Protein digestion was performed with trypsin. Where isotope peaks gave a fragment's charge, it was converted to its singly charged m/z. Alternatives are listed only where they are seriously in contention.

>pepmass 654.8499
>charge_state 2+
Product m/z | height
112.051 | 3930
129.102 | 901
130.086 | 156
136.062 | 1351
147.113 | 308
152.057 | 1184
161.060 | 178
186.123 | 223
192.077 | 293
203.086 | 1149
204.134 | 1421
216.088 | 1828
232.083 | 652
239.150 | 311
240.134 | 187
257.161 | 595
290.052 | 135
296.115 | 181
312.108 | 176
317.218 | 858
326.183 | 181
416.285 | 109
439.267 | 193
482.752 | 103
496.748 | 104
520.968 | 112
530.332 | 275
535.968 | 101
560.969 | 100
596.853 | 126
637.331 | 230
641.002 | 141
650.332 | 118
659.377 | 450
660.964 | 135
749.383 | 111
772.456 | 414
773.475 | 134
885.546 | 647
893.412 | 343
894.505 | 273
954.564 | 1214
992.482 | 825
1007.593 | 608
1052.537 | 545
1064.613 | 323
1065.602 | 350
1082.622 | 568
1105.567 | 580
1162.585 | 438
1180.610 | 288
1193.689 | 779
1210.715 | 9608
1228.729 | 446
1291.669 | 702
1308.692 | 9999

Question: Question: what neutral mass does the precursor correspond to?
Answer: A neutral mass of 1307.685 Da follows from (m/z − 1.00728) × 2.

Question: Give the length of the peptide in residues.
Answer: It has 11 residues.

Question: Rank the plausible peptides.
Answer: KQS[+79.9663]LLENVLGK (confidence 0.99)

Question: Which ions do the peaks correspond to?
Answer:
129.102  y1-H2O
130.086  y1-NH3
147.113  y1
186.123  y2-H2O
204.134  y2
239.150  b2-H2O
240.134  b2-NH3
257.161  b2
317.218  y3
326.183  b3-H3PO4
416.285  y4
439.267  b4-H3PO4
496.748  b8++
530.332  y5
650.332  b5
659.377  y6
772.456  y7
885.546  y8
893.412  b7
894.505  b8-H3PO4
954.564  y9-H3PO4
992.482  b8
1007.593  b9-H3PO4
1052.537  y9
1064.613  b10-H3PO4
1082.622  y10-H3PO4
1105.567  b9
1162.585  b10
1180.610  y10
1308.692  parent

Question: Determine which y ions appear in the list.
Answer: y1, y2, y3, y4, y5, y6, y7, y8, y9 and y10.

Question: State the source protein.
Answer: Uncharacterized protein (A0A913Y8I1), residues 28 to 38 (other genes whose proteins hold it: 1).